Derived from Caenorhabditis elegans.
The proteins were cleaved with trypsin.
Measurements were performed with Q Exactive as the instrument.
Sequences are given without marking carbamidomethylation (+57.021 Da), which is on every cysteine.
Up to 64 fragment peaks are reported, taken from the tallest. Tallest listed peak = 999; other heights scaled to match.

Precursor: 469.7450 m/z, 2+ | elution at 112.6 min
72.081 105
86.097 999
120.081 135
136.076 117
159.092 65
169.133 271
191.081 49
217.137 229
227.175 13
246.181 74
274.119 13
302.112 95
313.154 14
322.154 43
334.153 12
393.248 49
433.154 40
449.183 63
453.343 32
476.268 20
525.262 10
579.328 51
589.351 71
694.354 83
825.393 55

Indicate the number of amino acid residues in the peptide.
Residue count: 7.

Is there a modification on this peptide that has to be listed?
None to report.

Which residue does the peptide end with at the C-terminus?
The residue is lysine (K).

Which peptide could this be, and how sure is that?
IMDWFVK
Probability correct: 99%
Other contenders: none

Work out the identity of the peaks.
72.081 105 immonium V
86.097 999 immonium L/I
120.081 135 immonium F
136.076 117 unknown
159.092 65 immonium W
169.133 271 unknown
191.081 49 unknown
217.137 229 a2
227.175 13 unknown
246.181 74 y2
274.119 13 internal-DW-CO
302.112 95 internal-DW
313.154 14 unknown
322.154 43 unknown
334.153 12 internal-WF
393.248 49 y3
433.154 40 internal-MDW
449.183 63 internal-DWF
453.343 32 unknown
476.268 20 unknown
525.262 10 unknown
579.328 51 y4
589.351 71 unknown
694.354 83 y5
825.393 55 y6